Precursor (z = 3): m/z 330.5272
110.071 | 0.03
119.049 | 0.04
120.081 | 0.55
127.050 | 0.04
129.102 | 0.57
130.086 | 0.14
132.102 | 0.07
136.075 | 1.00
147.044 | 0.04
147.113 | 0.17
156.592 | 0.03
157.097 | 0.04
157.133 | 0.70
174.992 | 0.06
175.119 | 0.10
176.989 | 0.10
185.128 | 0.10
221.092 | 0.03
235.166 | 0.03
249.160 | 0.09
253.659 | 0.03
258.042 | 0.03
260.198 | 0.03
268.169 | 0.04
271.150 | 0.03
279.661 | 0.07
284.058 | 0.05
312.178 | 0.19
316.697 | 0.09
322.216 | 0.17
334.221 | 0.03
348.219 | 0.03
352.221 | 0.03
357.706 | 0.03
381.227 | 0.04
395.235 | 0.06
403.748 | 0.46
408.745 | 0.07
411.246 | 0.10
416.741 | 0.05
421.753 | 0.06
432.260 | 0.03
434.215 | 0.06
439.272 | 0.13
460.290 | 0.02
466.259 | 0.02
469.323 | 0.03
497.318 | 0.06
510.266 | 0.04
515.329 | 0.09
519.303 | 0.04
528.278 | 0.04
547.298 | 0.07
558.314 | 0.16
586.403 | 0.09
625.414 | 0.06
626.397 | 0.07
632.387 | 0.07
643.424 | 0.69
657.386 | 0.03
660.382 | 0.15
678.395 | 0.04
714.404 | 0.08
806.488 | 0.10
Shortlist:
- FKGVFVHR (prob. 0.99)
Modified residues: none
Elemental formula: C48H72N14O9
Error: -0.9 ppm
Bonds covered: 7 of 7
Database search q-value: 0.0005
From protein: Cohesin subunit SA-2 (STAG2, Q8N3U4)
Position in protein: 289-296
Organism: Homo sapiens
Precursor neutral mass: 988.560 Da
Peaks accounted for: 110.071 imm. H, 120.081 imm. F, 156.592 y2++, 175.119 y1, 271.150 y4-NH3++, 279.661 y4++, 312.178 y2, 357.706 y6++, 411.246 y3, 421.753 y7++, 432.260 b4, 558.314 y4, 657.386 y5, 660.382 b6-H2O, 678.395 b6, 714.404 y6

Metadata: Organism(s): Homo sapiens. Sample conditions: strain: LP-1; material: cell line MHC class I immunopeptides; extract: 35% acetonitrile C18 elution. Digestion enzyme: none used. The instrument in this experiment was Q Exactive; ions were fragmented by HCD.